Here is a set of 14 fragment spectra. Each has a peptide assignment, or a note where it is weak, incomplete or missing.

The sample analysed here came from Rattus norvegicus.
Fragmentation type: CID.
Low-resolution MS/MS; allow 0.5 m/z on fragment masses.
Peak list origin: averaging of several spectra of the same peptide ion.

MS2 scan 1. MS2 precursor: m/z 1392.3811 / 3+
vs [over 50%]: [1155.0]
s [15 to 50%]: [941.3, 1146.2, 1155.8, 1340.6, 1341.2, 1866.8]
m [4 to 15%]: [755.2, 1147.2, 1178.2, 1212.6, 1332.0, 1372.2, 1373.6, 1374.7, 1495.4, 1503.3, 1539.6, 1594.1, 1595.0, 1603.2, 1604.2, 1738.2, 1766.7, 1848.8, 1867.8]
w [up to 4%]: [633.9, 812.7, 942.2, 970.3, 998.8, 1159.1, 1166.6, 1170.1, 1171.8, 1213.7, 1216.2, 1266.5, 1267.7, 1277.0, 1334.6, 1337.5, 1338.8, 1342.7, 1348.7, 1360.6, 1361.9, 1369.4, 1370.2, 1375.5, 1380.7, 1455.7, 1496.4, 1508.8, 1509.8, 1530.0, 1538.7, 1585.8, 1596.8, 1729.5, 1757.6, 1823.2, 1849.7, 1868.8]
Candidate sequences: {"ASLC(cam)VLGPGDEAPLDKKDPSEDKEDIEGNLLRPTGVALR": "fairly confident, 90%"}
Mods: carbamidomethylation on C4
Chemical formula: C178H296N50O63S
Monoisotopic mass: 4174.1216 Da
Matched intensity: 49%
Residues whose order the peaks leave open: A1-V5, L6-A12, P13-L14, K16-D18, P19-D22, K23-D25, I26-E27, G28-R39
Annotated peaks: y12(2+) at 633.9, y14 at 1508.8, y14(2+) at 755.2, y17(2+) at 941.3, y24(2+) at 1340.6, y27(2+) at 1503.3, y34(2+) at 1823.2, b14 at 1380.7, b18 at 1866.8, y21-H2O(2+) at 1146.2, y21(2+) or b32(3+) at 1155.0, y14 13C at 1509.8, b18 13C at 1867.8

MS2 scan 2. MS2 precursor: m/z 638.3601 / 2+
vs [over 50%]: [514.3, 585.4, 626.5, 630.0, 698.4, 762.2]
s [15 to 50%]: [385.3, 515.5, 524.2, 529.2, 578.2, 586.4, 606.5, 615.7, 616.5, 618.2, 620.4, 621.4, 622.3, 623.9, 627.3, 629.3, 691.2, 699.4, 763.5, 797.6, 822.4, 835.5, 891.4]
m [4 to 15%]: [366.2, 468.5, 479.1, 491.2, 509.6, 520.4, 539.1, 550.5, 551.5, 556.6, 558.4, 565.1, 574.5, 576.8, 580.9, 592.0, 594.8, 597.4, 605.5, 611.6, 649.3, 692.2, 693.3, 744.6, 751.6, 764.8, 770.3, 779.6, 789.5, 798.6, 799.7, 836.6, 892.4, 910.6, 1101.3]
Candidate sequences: {"FAM(ox)IVIAEPLR": "confident, 99%"}
Mods: oxidation on M3
Chemical formula: C59H98N14O15S
Monoisotopic mass: 1274.7057 Da
Matched intensity: 46%
Residues whose order the peaks leave open: A2-M3, P9-R11
Annotated peaks: y3 at 385.3, y4 at 514.3, y5 at 585.4, y6 at 698.4, y7 at 797.6, y8 at 910.6, y10(2+) at 565.1, b3 at 366.2, b4 at 479.1, b5 at 578.2, b6 at 691.2, b7 at 762.2, b8 at 891.4, y9-H2O(2+) at 520.4, prec-H2O(2+) at 629.3, y5 13C at 586.4, b6 13C at 692.2, y6 13C at 699.4, y7 13C at 798.6, b8 13C at 892.4

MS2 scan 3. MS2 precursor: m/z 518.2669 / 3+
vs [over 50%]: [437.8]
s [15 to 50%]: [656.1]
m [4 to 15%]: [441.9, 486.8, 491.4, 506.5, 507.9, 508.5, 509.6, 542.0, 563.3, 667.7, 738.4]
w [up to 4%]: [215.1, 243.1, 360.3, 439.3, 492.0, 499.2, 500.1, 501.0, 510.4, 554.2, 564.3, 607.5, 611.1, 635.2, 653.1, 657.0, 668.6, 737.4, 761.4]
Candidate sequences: {"EIPMTVYRPAM(ox)TK": "confident, 99%"}
Mods: oxidation on M11
Chemical formula: C68H113N17O20S2
Monoisotopic mass: 1551.7789 Da
Matched intensity: 67%
Residues whose order the peaks leave open: E1-I2, Y7-R8, P9-K13
Annotated peaks: y5 at 563.3, y7(2+) at 441.9, y8(2+) at 491.4, y9(2+) at 542.0, y10(2+) at 607.5, y11(2+) at 656.1, y11(3+) at 437.8, b8-H2O(2+) at 486.8, y5 13C at 564.3

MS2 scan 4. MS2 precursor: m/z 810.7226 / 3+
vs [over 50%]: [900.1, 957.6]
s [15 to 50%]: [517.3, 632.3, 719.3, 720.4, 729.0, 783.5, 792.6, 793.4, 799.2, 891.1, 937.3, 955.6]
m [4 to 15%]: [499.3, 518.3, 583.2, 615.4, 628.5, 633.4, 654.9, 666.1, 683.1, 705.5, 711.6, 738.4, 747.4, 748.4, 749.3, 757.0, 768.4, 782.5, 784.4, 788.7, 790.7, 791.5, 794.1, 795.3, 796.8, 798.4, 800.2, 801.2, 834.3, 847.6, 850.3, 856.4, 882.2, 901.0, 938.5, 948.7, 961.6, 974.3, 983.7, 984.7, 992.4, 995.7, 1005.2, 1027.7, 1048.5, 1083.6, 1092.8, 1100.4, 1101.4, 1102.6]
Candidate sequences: {"E(pyro)LFIEEIQAGSQGQAGASDSPSAR": "fairly confident, 90%"}
Mods: cyclisation to pyroglutamate on E1
Chemical formula: C102H160N30O39
Monoisotopic mass: 2429.1459 Da
Matched intensity: 44%
Residues whose order the peaks leave open: E1-Q14, G16-A17, S20-R24
Annotated peaks: y5 at 517.3, y6 at 632.3, y7 at 719.3, b14(2+) at 757.0, b15(2+) at 792.6, b18(2+) at 900.1, b19(2+) at 957.6, y5-H2O at 499.3, b15-H2O(2+) at 783.5, b18-H2O(2+) at 891.1, b7 or b17(2+) at 856.4, y5 13C at 518.3, y6 13C at 633.4

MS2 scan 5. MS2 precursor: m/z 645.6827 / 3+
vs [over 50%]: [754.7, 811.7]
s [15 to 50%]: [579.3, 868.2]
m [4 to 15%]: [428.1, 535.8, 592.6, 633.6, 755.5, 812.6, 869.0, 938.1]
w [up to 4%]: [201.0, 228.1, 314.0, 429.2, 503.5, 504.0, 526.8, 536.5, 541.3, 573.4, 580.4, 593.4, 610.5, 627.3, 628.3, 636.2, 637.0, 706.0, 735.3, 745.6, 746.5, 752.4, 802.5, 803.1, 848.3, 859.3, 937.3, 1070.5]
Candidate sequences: {"AEINPLNLPHTASPVSFK": "fairly confident, 90%"}
Mods: none
Chemical formula: C88H139N23O26
Monoisotopic mass: 1934.0262 Da
Matched intensity: 73%
Residues whose order the peaks leave open: A1-E2, L6-L8, P9-A12, S13-K18
Annotated peaks: y10 at 1070.5, y10(2+) at 535.8, y13(2+) at 706.0, y14(2+) at 754.7, y14(3+) at 503.5, y15(2+) at 811.7, y16(2+) at 868.2, y16(3+) at 579.3, b2 at 201.0, b4 at 428.1, b12(2+) at 636.2, b12-H2O(2+) at 627.3, b4 13C at 429.2

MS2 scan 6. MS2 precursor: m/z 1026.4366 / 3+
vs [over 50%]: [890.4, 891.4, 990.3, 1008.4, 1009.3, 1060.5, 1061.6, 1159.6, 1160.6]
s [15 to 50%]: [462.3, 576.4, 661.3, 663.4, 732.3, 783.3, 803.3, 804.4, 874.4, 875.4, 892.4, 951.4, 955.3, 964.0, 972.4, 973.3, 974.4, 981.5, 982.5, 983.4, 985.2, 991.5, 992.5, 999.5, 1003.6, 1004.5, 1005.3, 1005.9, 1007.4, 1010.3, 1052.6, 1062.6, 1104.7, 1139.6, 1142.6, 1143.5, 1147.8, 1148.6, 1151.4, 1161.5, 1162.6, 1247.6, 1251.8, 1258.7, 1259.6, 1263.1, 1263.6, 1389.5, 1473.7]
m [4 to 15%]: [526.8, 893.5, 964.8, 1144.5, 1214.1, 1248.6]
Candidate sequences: {"EFYLTESPWEDEDDAVVTC(cam)QSNSAER": "fairly confident, 90%"}
Mods: carbamidomethylation on C19
Chemical formula: C130H189N33O52S
Monoisotopic mass: 3076.2880 Da
Matched intensity: 19%
Residues whose order the peaks leave open: E1-L4, T5-E6, P8-D14, A15-V16, C19-Q20, S23-R26
Annotated peaks: y4 at 462.3, y6 at 663.4, y8 at 951.4, y9 at 1052.6, y9(2+) at 526.8, y10 at 1151.4, y12(2+) at 661.3, y19(2+) at 1104.7, y20(2+) at 1147.8, y22(2+) at 1263.1, b6 at 783.3, b16(2+) at 964.0, b21(2+) at 1251.8, y5 or y10(2+) at 576.4

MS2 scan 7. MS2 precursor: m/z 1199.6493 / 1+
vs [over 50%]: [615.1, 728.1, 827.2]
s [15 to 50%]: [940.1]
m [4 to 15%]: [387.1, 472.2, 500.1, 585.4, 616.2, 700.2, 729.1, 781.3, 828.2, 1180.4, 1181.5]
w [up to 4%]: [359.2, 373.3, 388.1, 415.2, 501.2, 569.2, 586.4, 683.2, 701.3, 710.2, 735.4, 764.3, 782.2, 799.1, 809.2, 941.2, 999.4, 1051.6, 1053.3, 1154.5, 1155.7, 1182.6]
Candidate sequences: {"C(pyrocam)GWLDLVLLK": "confident, 99%"}
Mods: cyclised carbamidomethylation on C1
Monoisotopic mass: 1198.6420 Da
Matched intensity: 90%
Residues whose order the peaks leave open: C1-W3, L9-K10
Annotated peaks: y5 at 585.4, b3 at 387.1, b4 at 500.1, b5 at 615.1, b6 at 728.1, b7 at 827.2, b8 at 940.1, b7-H2O at 809.2, a6 or y6 at 700.2, prec-H2O at 1181.5, b3 13C at 388.1, b4 13C at 501.2, y5 13C at 586.4, b5 13C at 616.2, b6 13C at 729.1, b7 13C at 828.2, b8 13C at 941.2

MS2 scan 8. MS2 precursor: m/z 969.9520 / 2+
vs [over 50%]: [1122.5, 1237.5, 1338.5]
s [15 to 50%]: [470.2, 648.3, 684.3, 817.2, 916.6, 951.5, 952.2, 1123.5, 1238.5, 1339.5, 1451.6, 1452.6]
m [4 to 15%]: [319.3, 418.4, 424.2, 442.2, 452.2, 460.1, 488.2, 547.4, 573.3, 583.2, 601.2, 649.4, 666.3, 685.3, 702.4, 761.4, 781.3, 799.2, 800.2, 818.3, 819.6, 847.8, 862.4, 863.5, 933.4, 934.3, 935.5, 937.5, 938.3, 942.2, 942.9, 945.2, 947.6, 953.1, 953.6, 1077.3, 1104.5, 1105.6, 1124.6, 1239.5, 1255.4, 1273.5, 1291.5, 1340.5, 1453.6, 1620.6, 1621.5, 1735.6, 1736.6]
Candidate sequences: {"EDGWLTDPYTLTEVDGK": "confident, 99%"}
Mods: none
Chemical formula: C86H127N19O32
Monoisotopic mass: 1937.8895 Da
Matched intensity: 72%
Residues whose order the peaks leave open: E1-D2, P8-Y9, G16-K17
Annotated peaks: y3 at 319.3, y4 at 418.4, y5 at 547.4, y6 at 648.3, y7 at 761.4, y8 at 862.4, y10 at 1122.5, y11 at 1237.5, y12 at 1338.5, y13 at 1451.6, y14(2+) at 819.6, y15(2+) at 847.8, b4 at 488.2, b5 at 601.2, b6 at 702.4, b7 at 817.2, b9 at 1077.3, b11 at 1291.5, b14 at 1620.6, b15 at 1735.6, y10-H2O at 1104.5, y10-NH3 at 1105.6, b4-H2O at 470.2, b5-H2O at 583.2, b6-H2O at 684.3, b7-H2O at 799.2, b11-H2O at 1273.5, a4 at 460.1, a5 at 573.3, y6 13C at 649.4, b6-H2O 13C at 685.3, b7-H2O 13C at 800.2, b7 13C at 818.3, y8 13C at 863.5, y10 13C at 1123.5, y11 13C at 1238.5, y12 13C at 1339.5, y13 13C at 1452.6, b14 13C at 1621.5, b15 13C at 1736.6

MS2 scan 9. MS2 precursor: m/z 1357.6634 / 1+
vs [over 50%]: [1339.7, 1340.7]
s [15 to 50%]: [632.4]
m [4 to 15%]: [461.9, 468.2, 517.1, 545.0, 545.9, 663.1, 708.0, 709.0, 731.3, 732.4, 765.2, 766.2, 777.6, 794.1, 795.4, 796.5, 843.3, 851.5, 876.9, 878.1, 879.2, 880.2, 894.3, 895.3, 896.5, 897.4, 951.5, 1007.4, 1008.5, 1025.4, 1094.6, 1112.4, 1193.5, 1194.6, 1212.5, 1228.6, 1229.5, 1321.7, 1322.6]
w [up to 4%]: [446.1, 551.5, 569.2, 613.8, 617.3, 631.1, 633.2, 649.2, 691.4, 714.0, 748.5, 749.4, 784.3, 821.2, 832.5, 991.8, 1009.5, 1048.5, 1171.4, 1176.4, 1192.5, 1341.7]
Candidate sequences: {"EGYNVYGIESVK": "confident, 99%"}
Mods: none
Chemical formula: C61H92N14O21
Monoisotopic mass: 1356.6561 Da
Matched intensity: 38%
Residues whose order the peaks leave open: G2-V5, G7-I8, E9-K12
Annotated peaks: y6 at 632.4, y7 at 795.4, y11 at 1228.6, b8 at 896.5, b7-H2O at 765.2, b9-H2O at 1007.4, b11-H2O at 1193.5, prec-H2O at 1339.7, b7-H2O 13C at 766.2, b8 13C at 897.4, b11-H2O 13C at 1194.6, y11 13C at 1229.5

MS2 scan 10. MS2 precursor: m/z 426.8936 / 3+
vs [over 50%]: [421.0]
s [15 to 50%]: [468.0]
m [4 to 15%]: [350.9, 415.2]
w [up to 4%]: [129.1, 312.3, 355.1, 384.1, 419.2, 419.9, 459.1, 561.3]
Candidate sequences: {"ESKPHGGASRPR": "fairly confident, 90%"}
Mods: none
Chemical formula: C52H87N21O17
Monoisotopic mass: 1277.6589 Da
Matched intensity: 86%
Residues whose order the peaks leave open: S2-K3, P4-H5, G6-R12
Annotated peaks: y7(2+) at 350.9, y9(2+) at 468.0, y11(3+) at 384.1, prec-H2O(3+) at 421.0

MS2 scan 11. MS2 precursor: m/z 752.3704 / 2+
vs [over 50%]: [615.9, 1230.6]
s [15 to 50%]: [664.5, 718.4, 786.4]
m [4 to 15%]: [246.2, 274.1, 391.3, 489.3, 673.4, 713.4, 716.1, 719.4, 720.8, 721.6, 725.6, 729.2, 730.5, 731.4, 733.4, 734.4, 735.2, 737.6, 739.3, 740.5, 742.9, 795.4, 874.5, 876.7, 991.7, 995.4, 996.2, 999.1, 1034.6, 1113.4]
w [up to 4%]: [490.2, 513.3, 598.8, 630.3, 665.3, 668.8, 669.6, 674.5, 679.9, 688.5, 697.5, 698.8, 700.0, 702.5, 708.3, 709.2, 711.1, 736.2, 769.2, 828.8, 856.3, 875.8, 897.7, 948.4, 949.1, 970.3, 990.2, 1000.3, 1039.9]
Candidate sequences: {"C(cam)IPVC(cam)GVPTEPFK": "fairly confident, 90%"}
Mods: carbamidomethylation on C1 and carbamidomethylation on C5
Chemical formula: C67H106N16O19S2
Monoisotopic mass: 1502.7262 Da
Matched intensity: 47%
Residues whose order the peaks leave open: C1-I2, P3-V4, G6-V7, P8-E10, P11-K13
Annotated peaks: y3 at 391.3, y6 at 718.4, y8 at 874.5, y9 at 1034.6, y11 at 1230.6, y11(2+) at 615.9, b2 at 274.1, b5 at 630.3, b7 at 786.4, b10 at 1113.4, a2 at 246.2, y6 13C at 719.4

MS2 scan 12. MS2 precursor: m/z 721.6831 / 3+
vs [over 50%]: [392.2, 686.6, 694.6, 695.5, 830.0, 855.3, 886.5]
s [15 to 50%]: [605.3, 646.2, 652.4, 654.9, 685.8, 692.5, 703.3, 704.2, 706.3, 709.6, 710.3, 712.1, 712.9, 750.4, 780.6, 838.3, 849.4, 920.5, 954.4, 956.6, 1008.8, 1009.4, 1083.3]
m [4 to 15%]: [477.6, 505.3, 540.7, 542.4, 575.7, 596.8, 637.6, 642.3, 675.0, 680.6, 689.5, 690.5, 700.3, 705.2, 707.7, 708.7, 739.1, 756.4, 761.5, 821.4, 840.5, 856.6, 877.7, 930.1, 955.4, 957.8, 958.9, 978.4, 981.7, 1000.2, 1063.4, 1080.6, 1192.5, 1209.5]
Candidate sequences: {"ASIM(ox)FLQSLDSVVEFCTEK": "tentative, 60%"}
Annotated peaks: y6 at 756.4, y7 at 855.3, y8 at 954.4, b11 at 1209.5, b11(2+) at 605.3, b12(2+) at 654.9, b13(2+) at 704.2, b18(2+) at 1008.8, b13-H2O(2+) at 695.5, y8 13C at 955.4

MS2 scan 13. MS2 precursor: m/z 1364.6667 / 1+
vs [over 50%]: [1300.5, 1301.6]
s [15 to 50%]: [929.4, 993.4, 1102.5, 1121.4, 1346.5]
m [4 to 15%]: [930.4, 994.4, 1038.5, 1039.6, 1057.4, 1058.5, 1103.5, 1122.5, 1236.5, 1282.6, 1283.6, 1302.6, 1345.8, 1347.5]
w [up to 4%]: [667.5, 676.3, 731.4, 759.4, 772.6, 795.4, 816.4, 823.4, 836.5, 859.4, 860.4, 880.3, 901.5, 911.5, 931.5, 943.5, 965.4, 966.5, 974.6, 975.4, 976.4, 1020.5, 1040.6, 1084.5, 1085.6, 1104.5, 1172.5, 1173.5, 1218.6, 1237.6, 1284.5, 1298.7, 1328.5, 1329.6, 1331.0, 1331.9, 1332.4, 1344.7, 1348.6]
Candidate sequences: {"FDHEM(ox)FGLKPK": "confident, 99%"}
Mods: oxidation on M5
Chemical formula: C63H93N15O17S
Monoisotopic mass: 1363.6595 Da
Matched intensity: 22%
Residues whose order the peaks leave open: F1-D2, H3-L8, P10-K11
Annotated peaks: y9 at 1102.5, b8 at 993.4, b9 at 1121.4, b8-H2O at 975.4, prec-H2O at 1346.5, b8-H2O 13C at 976.4, b8 13C at 994.4, b9 13C at 1122.5

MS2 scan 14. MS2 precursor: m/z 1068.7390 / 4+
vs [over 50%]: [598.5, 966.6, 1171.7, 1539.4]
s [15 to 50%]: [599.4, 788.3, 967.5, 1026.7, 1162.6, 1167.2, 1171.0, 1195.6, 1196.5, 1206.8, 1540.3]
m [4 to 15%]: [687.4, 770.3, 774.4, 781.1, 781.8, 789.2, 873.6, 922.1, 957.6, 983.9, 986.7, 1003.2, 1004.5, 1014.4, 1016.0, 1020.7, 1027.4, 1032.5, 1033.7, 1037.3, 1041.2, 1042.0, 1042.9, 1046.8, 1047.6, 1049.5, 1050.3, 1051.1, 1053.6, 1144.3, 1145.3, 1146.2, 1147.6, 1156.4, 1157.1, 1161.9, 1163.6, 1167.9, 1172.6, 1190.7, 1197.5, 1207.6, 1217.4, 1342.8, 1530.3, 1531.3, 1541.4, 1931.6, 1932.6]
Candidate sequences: {"EGSEQQEPGAM(ox)VEEAGSQAPGSEKPQGM(ox)FAPPQVSSPVQEK": "fairly confident, 90%"}
Mods: oxidation on M11 and oxidation on M28
Chemical formula: C178H279N49O69S2
Monoisotopic mass: 4270.9271 Da
Matched intensity: 47%
Residues whose order the peaks leave open: E1-E7, P8-A15, G16-A19, P20-K24, P25-A30, P31-V34, S36-K41
Annotated peaks: y6 at 687.4, y7 at 774.4, y11 at 1195.6, y11(2+) at 598.5, y17(2+) at 922.1, y22(2+) at 1171.0, y26(2+) at 1342.8, b7 at 788.3, b19 at 1931.6, b19(2+) at 966.6, b30(2+) at 1539.4, y34-H2O(3+) at 1156.4, b7-H2O at 770.3, b30-H2O(2+) at 1530.3, y14(2+) or y22(3+) at 781.1, y23(2+) or b24-H2O(2+) at 1206.8, b7 13C at 789.2, y11 13C at 1196.5, b19 13C at 1932.6